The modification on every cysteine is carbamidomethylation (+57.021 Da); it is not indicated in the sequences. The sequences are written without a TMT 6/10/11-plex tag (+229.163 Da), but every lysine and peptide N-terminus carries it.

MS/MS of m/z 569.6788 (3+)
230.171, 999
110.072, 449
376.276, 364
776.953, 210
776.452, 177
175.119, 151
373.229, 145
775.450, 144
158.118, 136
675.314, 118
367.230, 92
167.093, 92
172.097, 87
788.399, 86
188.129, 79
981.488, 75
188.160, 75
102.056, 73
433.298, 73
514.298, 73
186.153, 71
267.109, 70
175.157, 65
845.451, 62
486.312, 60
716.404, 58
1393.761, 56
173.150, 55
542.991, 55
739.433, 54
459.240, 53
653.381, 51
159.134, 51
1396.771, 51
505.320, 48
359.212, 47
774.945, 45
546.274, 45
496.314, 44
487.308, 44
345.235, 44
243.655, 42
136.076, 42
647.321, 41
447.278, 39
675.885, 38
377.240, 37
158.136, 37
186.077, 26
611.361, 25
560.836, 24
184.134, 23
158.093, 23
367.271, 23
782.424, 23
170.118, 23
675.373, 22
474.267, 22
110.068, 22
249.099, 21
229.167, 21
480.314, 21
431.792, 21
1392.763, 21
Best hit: E[+14.0157]LTEEEKK (90%)
Modified residues: methylation on E1; Calculated mass: 1706.0071 Da; Error: +4.4 ppm; Matched intensity: 36%; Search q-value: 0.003; Protein: Titin (Ttn, A2ASS6); Species: Mus musculus; Observed mass: 1706.015 Da; Order taken from the database: none
Explained peaks:
  102.056 immonium E
  230.171 intact tag
  345.235 a1
  367.271 y2^2+
  373.229 b1
  376.276 y1
  431.792 y3^2+
  486.312 b2
  487.308 y4-18^2+
  496.314 y4^2+
  560.836 y5^2+
  611.361 y6^2+
  716.404 b4
  845.451 b5

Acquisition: This one is from Mus musculus. Experimental condition: strain: C57BL/6 background; material: tibialis anterior muscle; health: mixed: healthy and Duchenne muscular dystrophy models; time: 16 weeks of age; multiplexed genotypes: wild type, mdx, mdx52 (3 mice each); fraction: IEF fraction 72. The proteins were cleaved with trypsin. Acquisition: HCD on Q Exactive.